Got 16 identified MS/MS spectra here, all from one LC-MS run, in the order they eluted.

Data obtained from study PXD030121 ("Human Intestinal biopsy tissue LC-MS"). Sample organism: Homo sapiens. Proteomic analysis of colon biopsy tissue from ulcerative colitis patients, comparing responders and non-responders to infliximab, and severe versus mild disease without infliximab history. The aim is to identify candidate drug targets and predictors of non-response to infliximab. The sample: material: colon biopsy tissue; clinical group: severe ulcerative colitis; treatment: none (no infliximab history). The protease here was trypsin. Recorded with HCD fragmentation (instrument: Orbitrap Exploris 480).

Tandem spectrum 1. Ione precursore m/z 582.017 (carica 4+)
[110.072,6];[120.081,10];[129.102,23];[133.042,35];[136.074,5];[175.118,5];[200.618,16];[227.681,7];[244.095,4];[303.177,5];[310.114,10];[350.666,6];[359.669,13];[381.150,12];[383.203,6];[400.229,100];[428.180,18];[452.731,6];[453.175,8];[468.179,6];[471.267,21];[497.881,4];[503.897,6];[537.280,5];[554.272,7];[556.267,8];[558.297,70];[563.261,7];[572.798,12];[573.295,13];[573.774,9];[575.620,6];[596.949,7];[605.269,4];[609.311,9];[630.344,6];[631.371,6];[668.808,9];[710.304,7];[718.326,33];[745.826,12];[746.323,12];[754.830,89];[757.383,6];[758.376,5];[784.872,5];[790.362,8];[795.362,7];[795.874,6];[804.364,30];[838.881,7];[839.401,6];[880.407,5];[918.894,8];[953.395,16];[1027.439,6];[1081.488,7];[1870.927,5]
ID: GDHASLENEKPGTGDVC[Carbamidomethyl]SAPAGR, very high
Modified residues: carbamidomethylation on C17
Matched intensity: 70%
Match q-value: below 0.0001
Species: Homo sapiens
Marked peaks: immonium H 110.072, immonium C(cam) 133.042, y1 175.118, y4++ 200.618, y3 303.177, b3 310.114, y7-H2O++ 350.666, y7++ 359.669, b4 381.150, y4-NH3 383.203, y4 400.229, b5 468.179, y5 471.267, y6 558.297, b6-H2O 563.261, b13++ 668.808, b7 710.304, y7 718.326, b15-H2O++ 745.826, b15-NH3++ 746.323, b15++ 754.830, b16-H2O++ 795.362, b16++ 804.364, b18-H2O++ 918.894, b9 953.395, b10 1081.488

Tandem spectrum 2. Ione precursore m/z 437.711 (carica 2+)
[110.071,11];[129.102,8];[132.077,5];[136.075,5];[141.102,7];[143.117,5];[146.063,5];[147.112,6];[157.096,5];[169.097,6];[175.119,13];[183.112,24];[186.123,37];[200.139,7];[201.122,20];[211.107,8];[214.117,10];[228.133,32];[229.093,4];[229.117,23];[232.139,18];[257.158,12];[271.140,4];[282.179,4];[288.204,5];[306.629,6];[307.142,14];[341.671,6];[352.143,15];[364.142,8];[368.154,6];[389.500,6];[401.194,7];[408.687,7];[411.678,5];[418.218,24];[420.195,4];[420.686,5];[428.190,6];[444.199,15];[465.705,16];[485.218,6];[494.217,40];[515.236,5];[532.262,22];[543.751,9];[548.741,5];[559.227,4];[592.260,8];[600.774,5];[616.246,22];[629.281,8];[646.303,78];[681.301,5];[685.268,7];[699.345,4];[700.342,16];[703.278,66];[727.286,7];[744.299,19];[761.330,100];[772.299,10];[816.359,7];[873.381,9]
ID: LDNNWGR, very high
Modified residues: none
Matched intensity: 38%
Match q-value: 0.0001
Species: Homo sapiens
Marked peaks: y1 175.119, a2 201.122, b2-H2O 211.107, b2 229.117, y2 232.139, y3-NH3 401.194, y3 418.218, y4-NH3 515.236, y4 532.262, y5-NH3 629.281, y5 646.303, y6-NH3 744.299, y6 761.330
Likely also present: INVGGGLSGDHC[Carbamidomethyl]K, charge 3, m/z 438.55; its peaks: y1 147.112, b2 228.133, y2 307.142, y3 444.199, y4 559.227, y5 616.246, y6 703.278, y7 816.359, y8 873.381

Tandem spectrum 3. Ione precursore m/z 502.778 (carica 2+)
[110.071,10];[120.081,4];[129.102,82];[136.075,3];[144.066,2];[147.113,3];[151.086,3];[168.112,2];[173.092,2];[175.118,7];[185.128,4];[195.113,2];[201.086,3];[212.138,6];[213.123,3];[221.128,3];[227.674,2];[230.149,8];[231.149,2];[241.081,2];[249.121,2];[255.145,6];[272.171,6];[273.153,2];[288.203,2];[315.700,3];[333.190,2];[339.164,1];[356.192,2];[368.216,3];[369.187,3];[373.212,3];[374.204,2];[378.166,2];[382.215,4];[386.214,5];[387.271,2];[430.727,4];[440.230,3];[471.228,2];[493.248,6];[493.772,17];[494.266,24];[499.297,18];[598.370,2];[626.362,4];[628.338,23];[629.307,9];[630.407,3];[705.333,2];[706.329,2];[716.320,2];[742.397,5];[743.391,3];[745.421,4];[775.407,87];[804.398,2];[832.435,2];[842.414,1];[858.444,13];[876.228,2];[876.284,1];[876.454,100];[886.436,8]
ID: KTFEINPR, very high
Modified residues: none
Matched intensity: 61%
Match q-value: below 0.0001
Marked peaks: immonium F 120.081, y1 175.118, b2-H2O 212.138, b2-NH3 213.123, int. TF-CO 221.128, b2 230.149, int. TF 249.121, y2-NH3 255.145, y2 272.171, y3-NH3 369.187, int. TFE 378.166, y3 386.214, parent-H2O++ 493.772, parent-NH3++ 494.266, y4 499.297, y5 628.338, y6 775.407, y7-H2O 858.444, y7 876.454

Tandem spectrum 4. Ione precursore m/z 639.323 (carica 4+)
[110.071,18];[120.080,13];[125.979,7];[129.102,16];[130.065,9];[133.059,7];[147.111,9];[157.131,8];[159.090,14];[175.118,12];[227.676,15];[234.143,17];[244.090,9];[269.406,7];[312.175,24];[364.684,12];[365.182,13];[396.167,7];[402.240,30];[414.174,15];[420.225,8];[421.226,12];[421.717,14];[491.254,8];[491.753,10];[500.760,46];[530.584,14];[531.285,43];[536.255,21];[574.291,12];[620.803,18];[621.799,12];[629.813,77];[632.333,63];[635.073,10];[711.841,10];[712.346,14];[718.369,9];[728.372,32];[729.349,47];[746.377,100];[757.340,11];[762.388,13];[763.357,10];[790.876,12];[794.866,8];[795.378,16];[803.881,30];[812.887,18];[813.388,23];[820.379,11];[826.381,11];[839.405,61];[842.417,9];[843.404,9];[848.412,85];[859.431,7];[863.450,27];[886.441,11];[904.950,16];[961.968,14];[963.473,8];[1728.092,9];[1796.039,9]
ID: DQQQKPLYHHFTTAINTENIR, very high
Modified residues: none
Matched intensity: 56%
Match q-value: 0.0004
Species: Homo sapiens
Marked peaks: immonium H 110.071, immonium F 120.080, y1 175.118, b2 244.090, y6-H2O++ 364.684, y6-NH3++ 365.182, y3 402.240, y7-H2O++ 421.226, y7-NH3++ 421.717, y4 531.285, y5 632.333, parent-NH3++++ 635.073, b11++ 711.841, b11++ 13C 712.346, y18+++ 728.372, y6-NH3 729.349, y6 746.377, b13-H2O++ 803.881, b13++ 812.887, b13++ 13C 813.388, b14-H2O++ 839.405, y7-NH3 842.417, b14++ 848.412, b15++ 904.950, b16++ 961.968

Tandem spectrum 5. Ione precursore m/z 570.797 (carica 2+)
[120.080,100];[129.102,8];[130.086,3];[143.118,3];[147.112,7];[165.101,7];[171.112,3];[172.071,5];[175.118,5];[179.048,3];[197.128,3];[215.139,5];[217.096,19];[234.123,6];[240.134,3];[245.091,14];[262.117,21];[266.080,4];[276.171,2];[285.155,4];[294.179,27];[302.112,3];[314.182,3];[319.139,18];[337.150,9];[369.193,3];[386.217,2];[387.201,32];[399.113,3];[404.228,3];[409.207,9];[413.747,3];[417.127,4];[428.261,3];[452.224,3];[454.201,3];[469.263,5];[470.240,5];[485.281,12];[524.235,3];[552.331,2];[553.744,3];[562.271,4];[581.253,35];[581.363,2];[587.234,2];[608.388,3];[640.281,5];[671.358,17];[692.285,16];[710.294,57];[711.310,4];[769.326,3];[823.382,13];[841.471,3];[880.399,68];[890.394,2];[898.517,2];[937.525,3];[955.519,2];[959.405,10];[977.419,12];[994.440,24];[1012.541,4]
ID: GAGGGGLWGPGVR, high
Modified residues: none
Matched intensity: 8%
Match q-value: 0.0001
Species: Homo sapiens
Marked peaks: y1 175.118, y3-NH3 314.182, y4 428.261, b7-H2O 452.224, b7 470.240, y5 485.281, y6 671.358, y8 841.471, y10 955.519, y11 1012.541

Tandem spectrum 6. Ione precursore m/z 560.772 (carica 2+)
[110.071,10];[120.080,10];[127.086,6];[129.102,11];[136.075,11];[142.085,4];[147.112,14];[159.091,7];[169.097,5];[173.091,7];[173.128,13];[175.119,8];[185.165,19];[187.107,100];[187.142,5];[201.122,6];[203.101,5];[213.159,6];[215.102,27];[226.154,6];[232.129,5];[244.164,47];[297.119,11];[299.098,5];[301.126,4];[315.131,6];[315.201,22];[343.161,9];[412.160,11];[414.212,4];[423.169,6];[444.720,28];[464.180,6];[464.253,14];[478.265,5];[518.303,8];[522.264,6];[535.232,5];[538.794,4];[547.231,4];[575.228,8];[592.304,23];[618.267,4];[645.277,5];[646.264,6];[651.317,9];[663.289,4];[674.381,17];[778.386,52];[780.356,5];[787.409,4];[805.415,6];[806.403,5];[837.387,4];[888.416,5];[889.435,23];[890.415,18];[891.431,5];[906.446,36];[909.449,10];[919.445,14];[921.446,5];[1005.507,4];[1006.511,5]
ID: DVQWNYAPK, very high
Modified residues: none
Matched intensity: 51%
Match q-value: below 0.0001
Species: Homo sapiens
Marked peaks: y1-H2O 129.102, immonium Y 136.075, y1 147.112, immonium W 159.091, int. AP 169.097, a2 187.107, b2 215.102, y2-H2O 226.154, y2 244.164, int. WN 301.126, y3 315.201, b3 343.161, int. VQW 414.212, y4 478.265, y5 592.304, y6 778.386, y7 906.446, y8 1005.507, y8 13C 1006.511

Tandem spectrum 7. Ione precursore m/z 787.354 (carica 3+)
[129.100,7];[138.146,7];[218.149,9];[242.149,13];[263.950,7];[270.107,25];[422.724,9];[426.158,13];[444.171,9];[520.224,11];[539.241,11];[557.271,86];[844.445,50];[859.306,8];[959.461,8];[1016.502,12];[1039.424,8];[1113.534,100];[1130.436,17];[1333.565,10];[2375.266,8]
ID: EGQELGTADC[Carbamidomethyl]SVPGDPEGLETAK, high
Modified residues: carbamidomethylation on C10
Matched intensity: 83%
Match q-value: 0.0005
Species: Homo sapiens
Marked peaks: y1-H2O 129.100, y2 218.149, int. PGD 270.107, y8++ 422.724, b4-H2O 426.158, b4 444.171, b5-H2O 539.241, y11++ 557.271, y8 844.445, y9 959.461, y10 1016.502, y11 1113.534, b11-H2O 1130.436

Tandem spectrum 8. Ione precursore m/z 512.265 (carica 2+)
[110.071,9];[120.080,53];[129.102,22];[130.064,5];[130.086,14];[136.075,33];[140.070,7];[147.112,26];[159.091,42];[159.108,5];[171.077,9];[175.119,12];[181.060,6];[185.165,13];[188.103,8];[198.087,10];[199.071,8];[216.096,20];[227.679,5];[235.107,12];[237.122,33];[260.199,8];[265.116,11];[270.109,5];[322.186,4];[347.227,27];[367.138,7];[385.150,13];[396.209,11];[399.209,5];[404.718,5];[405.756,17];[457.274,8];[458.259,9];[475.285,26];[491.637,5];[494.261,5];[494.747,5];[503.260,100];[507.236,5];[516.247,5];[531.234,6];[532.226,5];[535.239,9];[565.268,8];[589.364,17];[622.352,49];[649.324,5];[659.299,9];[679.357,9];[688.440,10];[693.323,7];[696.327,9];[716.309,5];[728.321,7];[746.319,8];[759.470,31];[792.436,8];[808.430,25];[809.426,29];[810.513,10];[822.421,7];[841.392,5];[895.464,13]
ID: QSWFQSLK, very high
Modified residues: none
Matched intensity: 56%
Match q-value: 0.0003
Species: Homo sapiens
Marked peaks: immonium F 120.080, y1-H2O 129.102, y1-NH3 130.086, y1 147.112, immonium W 159.091, a2 188.103, b2-H2O 198.087, b2-NH3 199.071, b2 216.096, y2 260.199, y3 347.227, b3-NH3 385.150, y6-NH3++ 396.209, y6++ 404.718, y4-H2O 457.274, y4-NH3 458.259, y4 475.285, parent-H2O++ 503.260, b4-H2O 531.234, y5 622.352, b5-H2O 659.299, b6-H2O 746.319, y6 808.430, y7 895.464

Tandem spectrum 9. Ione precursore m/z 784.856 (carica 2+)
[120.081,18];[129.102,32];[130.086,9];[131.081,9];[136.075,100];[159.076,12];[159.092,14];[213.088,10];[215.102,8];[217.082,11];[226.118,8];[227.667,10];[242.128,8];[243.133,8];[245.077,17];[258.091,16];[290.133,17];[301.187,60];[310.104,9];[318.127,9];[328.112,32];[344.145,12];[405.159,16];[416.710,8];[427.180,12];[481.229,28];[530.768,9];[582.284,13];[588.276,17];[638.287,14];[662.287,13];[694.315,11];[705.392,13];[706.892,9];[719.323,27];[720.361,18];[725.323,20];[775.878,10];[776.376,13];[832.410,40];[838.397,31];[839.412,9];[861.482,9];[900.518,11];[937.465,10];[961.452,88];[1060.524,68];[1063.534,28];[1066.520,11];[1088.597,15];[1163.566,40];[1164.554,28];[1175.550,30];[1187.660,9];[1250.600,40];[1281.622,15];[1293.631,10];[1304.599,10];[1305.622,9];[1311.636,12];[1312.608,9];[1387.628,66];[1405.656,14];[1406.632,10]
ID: SAESMSDGVGSFLPGK, high
Modified residues: none
Matched intensity: 16%
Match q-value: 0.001
Species: Homo sapiens
Marked peaks: immonium F 120.081, y1-H2O 129.102, y1-NH3 130.086, a2 131.081, b2 159.076, y3 301.187, y7 705.392, y9 861.482, y11 1063.534, y13 1281.622

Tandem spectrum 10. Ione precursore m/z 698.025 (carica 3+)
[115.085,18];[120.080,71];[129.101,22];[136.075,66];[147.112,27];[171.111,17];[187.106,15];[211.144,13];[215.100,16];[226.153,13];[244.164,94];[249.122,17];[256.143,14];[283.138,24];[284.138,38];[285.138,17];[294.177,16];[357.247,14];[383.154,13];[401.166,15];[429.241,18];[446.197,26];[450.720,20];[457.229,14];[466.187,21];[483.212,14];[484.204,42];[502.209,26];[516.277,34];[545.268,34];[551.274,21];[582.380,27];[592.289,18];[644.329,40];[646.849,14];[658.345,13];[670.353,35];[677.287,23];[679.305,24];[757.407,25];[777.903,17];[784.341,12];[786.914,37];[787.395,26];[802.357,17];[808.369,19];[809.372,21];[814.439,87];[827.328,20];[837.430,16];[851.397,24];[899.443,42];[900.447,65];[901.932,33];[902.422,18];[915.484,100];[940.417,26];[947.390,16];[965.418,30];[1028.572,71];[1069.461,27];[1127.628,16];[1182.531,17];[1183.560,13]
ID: ESTTTPGQYVLTGLQSGQPK, high
Modified residues: none
Matched intensity: 50%
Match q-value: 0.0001
Species: Homo sapiens
Marked peaks: y1-H2O 129.101, immonium Y 136.075, y1 147.112, int. GL 171.111, y2-H2O 226.153, y2 244.164, int. PGQ 283.138, b4-H2O 401.166, y4 429.241, int. PGQY 446.197, b5-H2O 502.209, y5 516.277, int. PGQYV 545.268, y6 644.329, y7 757.407, y15-H2O++ 777.903, b8-H2O 784.341, y15++ 786.914, b8 802.357, y8 814.439, y16++ 837.430, y9 915.484, b9-H2O 947.390, b9 965.418, y10 1028.572, y11 1127.628

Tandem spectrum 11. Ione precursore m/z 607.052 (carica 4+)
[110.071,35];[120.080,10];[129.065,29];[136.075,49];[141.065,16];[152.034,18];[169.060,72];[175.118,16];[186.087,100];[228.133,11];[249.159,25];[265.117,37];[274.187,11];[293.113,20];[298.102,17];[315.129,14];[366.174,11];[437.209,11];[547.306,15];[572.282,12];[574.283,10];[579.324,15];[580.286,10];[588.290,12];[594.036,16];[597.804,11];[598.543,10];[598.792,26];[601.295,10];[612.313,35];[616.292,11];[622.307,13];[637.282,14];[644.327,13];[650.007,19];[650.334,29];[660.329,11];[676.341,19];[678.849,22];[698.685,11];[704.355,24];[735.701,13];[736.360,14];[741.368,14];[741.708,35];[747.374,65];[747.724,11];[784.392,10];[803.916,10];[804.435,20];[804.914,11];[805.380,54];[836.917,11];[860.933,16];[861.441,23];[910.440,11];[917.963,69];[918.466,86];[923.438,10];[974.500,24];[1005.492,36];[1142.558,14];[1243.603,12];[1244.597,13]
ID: GQEYINNIHLTHSLEEC[Carbamidomethyl]LVR, very high
Modified residues: carbamidomethylation on C17
Matched intensity: 66%
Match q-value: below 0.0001
Species: Homo sapiens
Marked peaks: immonium H 110.071, immonium Y 136.075, b2-NH3 169.060, y1 175.118, b2 186.087, int. IN 228.133, int. EY-CO 265.117, y2 274.187, int. EY 293.113, b3-NH3 298.102, b3 315.129, y4 547.306, y15+++ 612.313, y10++ 622.307, y16+++ 650.007, y5 676.341, y11++ 678.849, y17+++ 704.355, y12++ 747.374, y13++ 803.916, y6 805.380, y14++ 860.933, y14++ 13C 861.441, y15++ 917.963, y7 918.466, y16++ 974.500, y8 1005.492, y9 1142.558, y10 1243.603, y10 13C 1244.597

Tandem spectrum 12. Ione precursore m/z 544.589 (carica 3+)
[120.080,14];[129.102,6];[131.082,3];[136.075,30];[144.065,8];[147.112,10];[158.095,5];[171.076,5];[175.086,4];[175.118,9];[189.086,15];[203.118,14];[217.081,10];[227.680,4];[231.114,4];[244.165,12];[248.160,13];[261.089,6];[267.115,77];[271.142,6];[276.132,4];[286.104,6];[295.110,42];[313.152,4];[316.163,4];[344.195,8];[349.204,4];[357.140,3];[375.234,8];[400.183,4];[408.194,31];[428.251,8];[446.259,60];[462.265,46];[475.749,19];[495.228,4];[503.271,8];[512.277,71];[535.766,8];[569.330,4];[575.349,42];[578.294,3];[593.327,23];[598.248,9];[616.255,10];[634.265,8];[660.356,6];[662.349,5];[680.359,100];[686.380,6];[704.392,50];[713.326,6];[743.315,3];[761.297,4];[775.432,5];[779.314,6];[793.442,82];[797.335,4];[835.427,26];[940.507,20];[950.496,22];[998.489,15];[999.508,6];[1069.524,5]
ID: DTSASTAYMELSSLR, very high
Modified residues: none
Matched intensity: 28%
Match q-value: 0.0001
Species: Homo sapiens
Marked peaks: immonium Y 136.075, y1 175.118, a2 189.086, b2 217.081, b3-H2O 286.104, b4-H2O 357.140, y3 375.234, y4 462.265, y5 575.349, b7-H2O 616.255, b7 634.265, y6-H2O 686.380, y6 704.392, b8-H2O 779.314, b8 797.335, y7 835.427, y8 998.489, y9 1069.524
Likely also present: M[Oxidation]FLSFPTTK, charge 2, m/z 544.27; its peaks: y1 147.112, y2 248.160, b2 295.110, y3 349.204, b3 408.194, y4 446.259, b4 495.228, y5 593.327, y6 680.359, y7 793.442, y8 940.507

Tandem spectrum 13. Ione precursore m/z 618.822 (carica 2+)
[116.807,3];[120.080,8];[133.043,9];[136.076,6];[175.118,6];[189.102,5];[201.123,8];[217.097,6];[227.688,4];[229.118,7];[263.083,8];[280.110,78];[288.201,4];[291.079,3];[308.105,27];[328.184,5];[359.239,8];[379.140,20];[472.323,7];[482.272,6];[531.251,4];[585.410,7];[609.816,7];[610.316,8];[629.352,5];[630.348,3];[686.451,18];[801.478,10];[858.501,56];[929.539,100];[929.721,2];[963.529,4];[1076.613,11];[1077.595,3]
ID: C[Carbamidomethyl]FAGDTLLAIR, very high
Modified residues: carbamidomethylation on C1
Matched intensity: 82%
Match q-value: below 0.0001
Species: Homo sapiens
Marked peaks: immonium F 120.080, a1 133.043, y1 175.118, a2 280.110, y2 288.201, b2 308.105, y3 359.239, b3 379.140, y4 472.323, y5 585.410, parent-H2O++ 609.816, parent-NH3++ 610.316, y6 686.451, y7 801.478, y8 858.501, y9 929.539, y10 1076.613

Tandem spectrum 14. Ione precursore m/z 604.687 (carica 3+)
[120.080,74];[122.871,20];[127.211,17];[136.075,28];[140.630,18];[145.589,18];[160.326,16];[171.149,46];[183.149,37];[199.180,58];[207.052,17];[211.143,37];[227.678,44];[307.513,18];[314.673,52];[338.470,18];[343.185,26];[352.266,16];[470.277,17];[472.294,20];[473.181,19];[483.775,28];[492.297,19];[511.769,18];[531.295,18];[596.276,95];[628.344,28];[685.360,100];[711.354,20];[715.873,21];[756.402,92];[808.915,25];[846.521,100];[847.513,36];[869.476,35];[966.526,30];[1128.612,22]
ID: LAHGLLLGAPLAGPGVEAR, high
Modified residues: none
Matched intensity: 48%
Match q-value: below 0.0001
Species: Homo sapiens
Marked peaks: int. PL-CO 183.149, int. PL 211.143, y6++ 314.673, y7++ 343.185, b10++ 472.294, y10++ 483.775, b5 492.297, y5 531.295, y6 628.344, y7 685.360, y8 756.402, b9 846.521, y9 869.476, y10 966.526

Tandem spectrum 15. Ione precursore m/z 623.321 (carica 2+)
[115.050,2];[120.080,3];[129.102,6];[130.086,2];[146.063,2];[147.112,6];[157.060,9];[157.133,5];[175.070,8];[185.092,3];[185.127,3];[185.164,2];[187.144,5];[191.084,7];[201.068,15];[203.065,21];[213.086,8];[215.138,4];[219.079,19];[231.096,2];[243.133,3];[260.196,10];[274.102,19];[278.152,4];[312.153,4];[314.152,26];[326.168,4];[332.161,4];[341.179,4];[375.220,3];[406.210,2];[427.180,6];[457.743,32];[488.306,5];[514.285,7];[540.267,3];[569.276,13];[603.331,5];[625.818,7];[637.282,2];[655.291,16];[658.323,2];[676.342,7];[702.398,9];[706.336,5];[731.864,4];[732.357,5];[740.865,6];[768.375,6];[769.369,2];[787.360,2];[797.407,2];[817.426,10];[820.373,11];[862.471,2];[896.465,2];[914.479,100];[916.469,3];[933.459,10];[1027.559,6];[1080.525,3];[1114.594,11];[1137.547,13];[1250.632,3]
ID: MSLPDVDLDLK, very high
Modified residues: none
Matched intensity: 61%
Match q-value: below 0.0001
Species: Homo sapiens
Marked peaks: y1-H2O 129.102, y1-NH3 130.086, y1 147.112, int. PD-CO 185.092, a2 191.084, b2-H2O 201.068, int. PD 213.086, b2 219.079, y2 260.196, int. PDV 312.153, b3-H2O 314.152, int. LPD 326.168, b3 332.161, y3 375.220, int. PDVD 427.180, y8++ 457.743, y4 488.306, y9++ 514.285, int. PDVDL 540.267, y5 603.331, int. PDVDLD 655.291, y6 702.398, y7 817.426, y8-H2O 896.465, y8 914.479, y9 1027.559, y10 1114.594
Likely also present: SDALETLGFLNHYQMK, charge 3, m/z 622.97; its peaks: b2 203.065, b3 274.102, y2 278.152, y3 406.210, y4 569.276, y6 820.373, y7 933.459, y8 1080.525, y9 1137.547, y10 1250.632

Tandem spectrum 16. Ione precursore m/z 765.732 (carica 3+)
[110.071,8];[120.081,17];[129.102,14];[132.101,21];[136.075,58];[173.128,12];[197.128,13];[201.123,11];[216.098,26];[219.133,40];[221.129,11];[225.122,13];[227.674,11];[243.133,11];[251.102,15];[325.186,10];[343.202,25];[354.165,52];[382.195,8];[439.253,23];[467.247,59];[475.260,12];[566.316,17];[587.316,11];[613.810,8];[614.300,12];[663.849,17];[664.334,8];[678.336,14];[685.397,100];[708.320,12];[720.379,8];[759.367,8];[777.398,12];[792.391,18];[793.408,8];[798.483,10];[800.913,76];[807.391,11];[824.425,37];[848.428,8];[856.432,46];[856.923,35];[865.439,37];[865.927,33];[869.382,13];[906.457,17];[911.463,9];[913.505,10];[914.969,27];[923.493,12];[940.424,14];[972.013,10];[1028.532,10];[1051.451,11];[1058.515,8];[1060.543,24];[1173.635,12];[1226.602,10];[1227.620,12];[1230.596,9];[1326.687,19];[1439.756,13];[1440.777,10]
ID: [Gln->pyro-Glu]-QLELVEPSGWIHVPLTDNHK, high
Modified residues: cyclisation to pyroglutamate on the N-terminus
Matched intensity: 46%
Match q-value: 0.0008
Species: Homo sapiens
Marked peaks: immonium H 110.071, y1-H2O 129.102, a2 197.128, b2 225.122, int. LE 243.133, b3 354.165, a4 439.253, b4 467.247, b5 566.316, y10++ 587.316, b6-NH3 678.336, y14-NH3++ 792.391, y14++ 800.913, y7-NH3 807.391, y7 824.425, y15-H2O++ 856.432, y15-NH3++ 856.923, y15++ 865.439, y8-NH3 906.457, y16++ 914.969, y8 923.493, y9 1060.543, y10 1173.635